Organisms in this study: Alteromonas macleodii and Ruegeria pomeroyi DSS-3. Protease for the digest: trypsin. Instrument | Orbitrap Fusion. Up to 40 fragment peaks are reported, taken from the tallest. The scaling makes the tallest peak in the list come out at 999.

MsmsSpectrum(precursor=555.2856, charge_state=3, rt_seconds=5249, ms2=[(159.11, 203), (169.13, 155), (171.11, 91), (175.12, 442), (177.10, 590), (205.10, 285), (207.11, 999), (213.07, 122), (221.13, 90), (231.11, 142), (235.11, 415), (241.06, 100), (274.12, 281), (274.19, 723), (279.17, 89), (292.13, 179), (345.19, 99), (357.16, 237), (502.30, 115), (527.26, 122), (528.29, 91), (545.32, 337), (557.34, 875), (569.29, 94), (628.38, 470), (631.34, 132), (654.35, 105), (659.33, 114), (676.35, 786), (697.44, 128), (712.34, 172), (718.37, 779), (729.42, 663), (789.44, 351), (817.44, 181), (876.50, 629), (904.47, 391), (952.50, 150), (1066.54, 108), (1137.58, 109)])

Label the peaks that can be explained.
175.12 y1 +R, 545.32 y4 +NQK, 676.35 y5 +M, 789.44 y6 +L, 952.50 y7 +Y, 1066.54 y8 +N, 1137.58 y9 +A, 569.29 y9++, 654.35 y11++ +GI, 357.16 b3 +C[Carbamidomethyl]PV, 527.26 b5 +GI, 712.34 b7 +AN, 528.29 y4-NH3, 659.33 y5-NH3

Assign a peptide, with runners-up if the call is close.
C[Carbamidomethyl]PVGIANYLMNQKR - secure
Further peaks fit a co-eluting peptide: GFSVSELDVR, 2+, precursor 554.79. Ions: 205.10 b2, 274.19 y2, 292.13 b3, 502.30 y4, 631.34 y5, 718.37 y6, 817.44 y7, 904.47 y8